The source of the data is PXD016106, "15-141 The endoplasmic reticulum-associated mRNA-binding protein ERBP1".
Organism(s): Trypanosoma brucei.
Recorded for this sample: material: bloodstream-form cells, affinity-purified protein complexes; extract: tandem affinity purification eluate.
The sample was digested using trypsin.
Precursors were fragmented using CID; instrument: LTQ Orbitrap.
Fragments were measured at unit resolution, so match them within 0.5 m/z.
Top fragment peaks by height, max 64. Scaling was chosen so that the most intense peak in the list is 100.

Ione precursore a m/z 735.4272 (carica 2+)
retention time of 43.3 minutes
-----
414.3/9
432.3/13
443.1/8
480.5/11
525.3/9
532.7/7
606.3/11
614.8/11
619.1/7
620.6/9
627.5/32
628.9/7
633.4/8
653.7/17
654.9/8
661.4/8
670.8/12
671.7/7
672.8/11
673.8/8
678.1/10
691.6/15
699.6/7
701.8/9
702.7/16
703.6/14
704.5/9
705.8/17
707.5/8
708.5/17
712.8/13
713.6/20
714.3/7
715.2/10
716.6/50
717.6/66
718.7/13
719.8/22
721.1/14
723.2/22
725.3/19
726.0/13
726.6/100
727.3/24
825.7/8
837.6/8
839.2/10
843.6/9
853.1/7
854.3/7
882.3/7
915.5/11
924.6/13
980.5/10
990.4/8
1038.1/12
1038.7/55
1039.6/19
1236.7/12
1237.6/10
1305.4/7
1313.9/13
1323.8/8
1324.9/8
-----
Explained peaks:
432.3 y4
633.4 y6 +SN
843.6 y8 +PL
1313.9 y12
480.5 b4
627.5 b5 +F
837.6 b7 +PL
924.6 b8 +S
1038.7 b9 +N
1236.7 b11 +PT
619.1 b11++
1323.8 b12 +S
414.3 y4-H2O
825.7 y8-H2O
707.5 b6-NH3
726.6 precursor-H2O++
1039.6 b9 iso1
1237.6 b11 iso1
1324.9 b12 iso1
Proposed sequence: RPIIFPLSNPTSK
Probability correct: 99%
Molecular formula: C68H112N18O18
Explained intensity: 36%
Bond coverage: 8 of 12
Precursor neutral mass: 1468.840 Da
Residues whose order the peaks leave open: P2-I4, P6-L7, P10-T11